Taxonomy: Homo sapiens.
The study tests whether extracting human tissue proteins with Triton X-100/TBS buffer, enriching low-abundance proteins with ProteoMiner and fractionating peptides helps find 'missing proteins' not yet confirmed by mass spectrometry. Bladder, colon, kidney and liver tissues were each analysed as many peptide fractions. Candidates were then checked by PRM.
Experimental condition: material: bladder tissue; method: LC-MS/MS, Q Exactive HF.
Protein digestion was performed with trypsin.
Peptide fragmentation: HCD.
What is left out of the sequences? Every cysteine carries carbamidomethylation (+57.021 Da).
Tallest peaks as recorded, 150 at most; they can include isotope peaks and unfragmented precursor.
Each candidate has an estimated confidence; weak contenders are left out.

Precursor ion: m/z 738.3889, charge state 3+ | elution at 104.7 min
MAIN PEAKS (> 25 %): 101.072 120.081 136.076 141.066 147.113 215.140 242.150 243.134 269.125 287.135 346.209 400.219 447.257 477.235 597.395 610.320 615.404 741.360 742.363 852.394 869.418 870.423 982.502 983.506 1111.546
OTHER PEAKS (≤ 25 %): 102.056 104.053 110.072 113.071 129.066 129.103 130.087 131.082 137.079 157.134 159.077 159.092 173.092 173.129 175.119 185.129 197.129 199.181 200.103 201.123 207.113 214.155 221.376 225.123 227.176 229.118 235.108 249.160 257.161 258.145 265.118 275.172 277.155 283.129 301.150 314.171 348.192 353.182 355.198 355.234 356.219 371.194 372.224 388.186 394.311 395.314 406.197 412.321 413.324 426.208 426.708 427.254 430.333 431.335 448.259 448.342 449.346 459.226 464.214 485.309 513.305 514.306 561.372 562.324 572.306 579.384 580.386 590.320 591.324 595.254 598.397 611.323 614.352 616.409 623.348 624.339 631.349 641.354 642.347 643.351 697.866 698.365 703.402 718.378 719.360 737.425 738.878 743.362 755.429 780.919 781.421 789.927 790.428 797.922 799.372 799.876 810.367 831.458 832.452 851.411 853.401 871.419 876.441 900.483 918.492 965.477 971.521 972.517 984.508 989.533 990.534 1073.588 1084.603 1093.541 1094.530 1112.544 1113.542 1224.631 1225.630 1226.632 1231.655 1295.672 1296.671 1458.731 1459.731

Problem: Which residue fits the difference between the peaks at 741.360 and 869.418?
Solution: A difference of 128.058 is observed; it matches glutamine (Q), residue mass 128.059.

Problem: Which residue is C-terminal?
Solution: That is lysine (K).

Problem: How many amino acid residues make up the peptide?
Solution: A total of 19 residues.

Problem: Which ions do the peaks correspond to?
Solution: 147.113 y(1) +K | 275.172 y(2) +Q | 346.209 y(3) +A | 447.257 y(4) +T | 610.320 y(5) +Y | 741.360 y(6) +M | 869.418 y(7) +Q | 982.502 y(8) +I | 1111.546 y(9) +E | 1224.631 y(10) +L | 1295.672 y(11) +A | 1458.731 y(12) +Y | 159.077 b(2) +GT | 287.135 b(3) +Q | 400.219 b(4) +L | 513.305 b(5) +L | 642.347 b(6) +E | 755.429 b(7) +I | 918.492 b(8) +Y | 989.533 b(9) +A | 1231.655 b(11) +LE | 129.103 y(1)-H2O | 130.087 y(1)-NH3 | 257.161 y(2)-H2O | 258.145 y(2)-NH3 | 851.411 y(7)-H2O | 852.394 y(7)-NH3 | 426.208 y(7)-H2O^2+ | 965.477 y(8)-NH3 | 1093.541 y(9)-H2O | 141.066 b(2)-H2O | 269.125 b(3)-H2O | 624.339 b(6)-H2O | 900.483 b(8)-H2O | 971.521 b(9)-H2O | 1084.603 b(10)-H2O | 131.082 a(2) | 372.224 a(4) | 485.309 a(5) | 614.352 a(6) | 157.134 int(AL-CO) | 173.092 int(TA) | 185.129 int(AL) | 199.181 int(LL-CO) | 200.103 int(AQ) | 207.113 int(YA-CO) | 214.155 int(QL-CO) | 215.140 int(LE-CO) | 225.123 int(LE-H2O) | 227.176 int(LL) | 235.108 int(YA) | 242.150 int(QL) | 243.134 int(LE) | 249.160 int(IY-CO) | 265.118 int(YT) | 277.155 int(IY) | 301.150 int(TAQ) | 314.171 int(ALE) | 348.192 int(IYA) | 353.182 int(EIQ-H2O) | 355.234 int(QLL) | 356.219 int(LLE) | 371.194 int(EIQ) | 388.186 int(EIY-H2O) | 406.197 int(EIY) | 427.254 int(ALEI) | 464.214 int(YTAQ) | 477.235 int(EIYA) | 101.072 immonium Q | 102.056 immonium E | 104.053 immonium M | 136.076 immonium Y | 137.079 immonium Y isotope | 426.708 y(7)-H2O^2+ isotope | 448.259 y(4) isotope | 514.306 b(5) isotope | 611.323 y(5) isotope | 643.351 b(6) isotope | 742.363 y(6) isotope | 743.362 y(6) 2nd isotope | 853.401 y(7)-NH3 isotope | 870.423 y(7) isotope | 871.419 y(7) 2nd isotope | 972.517 b(9)-H2O isotope | 983.506 y(8) isotope | 984.508 y(8) 2nd isotope | 990.534 b(9) isotope | 1112.544 y(9) isotope | 1113.542 y(9) 2nd isotope | 1225.630 y(10) isotope | 1226.632 y(10) 2nd isotope | 1296.671 y(11) isotope | 1459.731 y(12) isotope

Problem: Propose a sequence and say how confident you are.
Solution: GTQLLEIYALEIQMYTAQK
Certainty: firm
Next best: n/a

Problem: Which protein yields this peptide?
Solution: COP9 signalosome complex subunit 2 (COPS2, P61201), residues 191 to 209.

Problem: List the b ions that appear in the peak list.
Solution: b2, b3, b4, b5, b6, b7, b8, b9 and b11.

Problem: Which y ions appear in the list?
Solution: y1, y2, y3, y4, y5, y6, y7, y8, y9, y10, y11 and y12.

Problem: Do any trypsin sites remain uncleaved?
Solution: No missed cleavages.